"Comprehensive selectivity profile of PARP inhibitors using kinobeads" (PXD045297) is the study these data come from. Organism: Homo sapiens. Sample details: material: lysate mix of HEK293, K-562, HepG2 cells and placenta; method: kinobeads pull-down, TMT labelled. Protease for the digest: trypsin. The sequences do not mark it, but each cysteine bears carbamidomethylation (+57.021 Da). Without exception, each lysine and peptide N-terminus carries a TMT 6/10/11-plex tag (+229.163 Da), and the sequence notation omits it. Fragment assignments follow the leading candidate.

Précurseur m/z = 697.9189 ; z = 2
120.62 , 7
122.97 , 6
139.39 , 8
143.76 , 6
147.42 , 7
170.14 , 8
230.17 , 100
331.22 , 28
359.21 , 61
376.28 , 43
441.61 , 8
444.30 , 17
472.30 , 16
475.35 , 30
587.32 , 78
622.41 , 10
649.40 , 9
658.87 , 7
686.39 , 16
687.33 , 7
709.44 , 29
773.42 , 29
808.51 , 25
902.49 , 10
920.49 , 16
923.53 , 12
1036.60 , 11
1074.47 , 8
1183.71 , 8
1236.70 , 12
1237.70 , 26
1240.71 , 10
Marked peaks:
- 230.17: whole tag
- 587.32: b3
- 359.21: b1
- 376.28: y1
- 475.35: y2
- 709.44: y4
- 773.42: b5
- 331.22: a1
- 808.51: y5
- 444.30: a2
- 920.49: b6
- 472.30: b2
- 686.39: b4
- 923.53: y6
- 902.49: b6-H2O
- 622.41: y3
Likeliest peptide: EIDVSFVK
Confidence: 99%
Modifications: only the fixed ones
Elemental formula: C59[13C]8H109N11[15N]2O18
Intensity explained: 78%
Cleavages seen: 7 of 7
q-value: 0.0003
Protein: Ephrin type-B receptor 1 (EPHB1, P54762)
Residues: 613-620
Species: Homo sapiens
Observed mass: 1393.823 Da